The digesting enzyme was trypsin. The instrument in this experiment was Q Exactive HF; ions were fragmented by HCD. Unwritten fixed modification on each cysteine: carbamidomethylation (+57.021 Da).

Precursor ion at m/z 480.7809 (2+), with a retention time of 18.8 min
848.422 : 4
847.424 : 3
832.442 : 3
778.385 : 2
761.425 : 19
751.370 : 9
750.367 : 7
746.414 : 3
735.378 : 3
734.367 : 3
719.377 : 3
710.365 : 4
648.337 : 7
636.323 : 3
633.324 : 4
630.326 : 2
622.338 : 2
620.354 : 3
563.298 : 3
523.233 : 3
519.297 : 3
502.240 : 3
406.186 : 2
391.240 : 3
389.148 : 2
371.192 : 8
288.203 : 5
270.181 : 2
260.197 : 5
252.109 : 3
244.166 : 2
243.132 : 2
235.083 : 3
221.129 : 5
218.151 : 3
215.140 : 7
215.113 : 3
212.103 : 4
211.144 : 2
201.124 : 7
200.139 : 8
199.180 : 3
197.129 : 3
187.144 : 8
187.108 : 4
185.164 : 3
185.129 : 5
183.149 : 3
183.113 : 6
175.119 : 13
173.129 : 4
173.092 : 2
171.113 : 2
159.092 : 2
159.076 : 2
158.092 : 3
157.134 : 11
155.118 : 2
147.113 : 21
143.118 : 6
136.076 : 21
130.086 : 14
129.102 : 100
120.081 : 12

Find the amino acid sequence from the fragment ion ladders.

The precursor, m/z 480.7809 with charge state 2+, has neutral mass 959.547 Da.

y series | from C-terminus | start H2O + H+ (19.018):
y1 147.113: +128.095 = K
y2 260.197: +113.084 = L/I
y3 391.240: +131.043 = M
y4 519.297: +128.057 = Q
y5 648.337: +129.040 = E
y6 761.425: +113.088 = L/I
From the last y ion to the whole peptide (MH+): 199.13 = tentatively A + K, order unknown

These steps get as far as [199.13]LEQMLK, leaving the gaps open. Read L as L or I.

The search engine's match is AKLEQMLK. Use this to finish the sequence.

Gap 199.13 -> AK (199.132)
Its calculated mass is 959.547 Da, and the precursor gives 959.547.

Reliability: 99%
Ions assigned: y1-H2O (129.102), y1-NH3 (130.086), y1 (147.113), b2-NH3 (183.113), b2 (200.139), y2 (260.197), int LEQ (371.192), int EQM (389.148), y3 (391.240), y4 (519.297), y5-H2O (630.326), y5 (648.337), y6 (761.425)